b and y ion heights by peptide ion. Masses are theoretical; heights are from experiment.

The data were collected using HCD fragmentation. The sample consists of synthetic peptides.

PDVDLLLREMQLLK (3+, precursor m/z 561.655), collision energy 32
[147.113, 270] [y1]
[213.087, 400] [b2]
[260.197, 180] [y2]
[312.155, 70] [b3]
[373.281, 60] [y3]
[427.182, 90] [b4]
[461.771, 10] [b8 2+]
[501.340, 20] [y4]
[515.807, 30] [y8 2+]
[526.293, 90] [b9 2+]
[540.266, 50] [b5]
[572.350, 70] [y9 2+]
[591.813, 50] [b10 2+]
[628.892, 240] [y10 2+]
[632.380, 20] [y5]
[653.350, 20] [b6]
[655.842, 200] [b11 2+]
[686.405, 290] [y11 2+]
[712.384, 30] [b12 2+]
[735.939, 519] [y12 2+]
[761.423, 20] [y6]
[793.453, 999] [y13 2+]
[917.524, 20] [y7]
[922.536, 20] [b8]
[1030.608, 40] [y8]
[1051.578, 20] [b9]
[1143.692, 20] [y9]
[1182.619, 50] [b10]
[1310.677, 50] [b11]
[1371.803, 10] [y11]
[1423.761, 20] [b12]

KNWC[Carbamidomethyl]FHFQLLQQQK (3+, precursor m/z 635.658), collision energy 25
[147.113, 285] [y1]
[275.171, 143] [y2]
[403.230, 71] [y3]
[437.195, 285] [b6 2+]
[510.729, 143] [b7 2+]
[516.795, 71] [y8 2+]
[574.758, 214] [b8 2+]
[631.300, 214] [b9 2+]
[644.373, 214] [y5]
[687.842, 143] [b10 2+]
[738.874, 143] [y11 2+]
[751.872, 143] [b11 2+]
[757.457, 214] [y6]
[815.901, 143] [b12 2+]
[831.914, 428] [y12 2+]
[873.382, 143] [b6]
[879.930, 71] [b13 2+]
[885.515, 214] [y7]
[888.936, 999] [y13 2+]
[1032.584, 143] [y8]

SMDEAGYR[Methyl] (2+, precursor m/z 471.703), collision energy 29
[189.135, 60] [y1]
[219.080, 140] [b2]
[334.107, 90] [b3]
[352.198, 10] [y2]
[409.219, 170] [y3]
[480.257, 290] [y4]
[609.299, 260] [y5]
[724.326, 999] [y6]
[855.367, 20] [y7]

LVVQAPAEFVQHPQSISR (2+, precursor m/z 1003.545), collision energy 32
[175.119, 30] [y1]
[213.160, 370] [b2]
[262.151, 60] [y2]
[312.228, 70] [b3]
[440.287, 100] [b4]
[462.267, 20] [y4]
[511.324, 80] [b5]
[664.341, 30] [y11 2+]
[687.378, 549] [y6]
[699.860, 30] [y12 2+]
[748.386, 370] [y13 2+]
[783.905, 180] [y14 2+]
[824.437, 260] [y7]
[847.934, 20] [y15 2+]
[897.468, 70] [y16 2+]
[952.496, 210] [y8]
[1051.564, 140] [y9]
[1198.633, 160] [y10]
[1327.675, 60] [y11]
[1398.712, 80] [y12]
[1495.765, 999] [y13]
[1566.802, 230] [y14]
[1694.861, 100] [y15]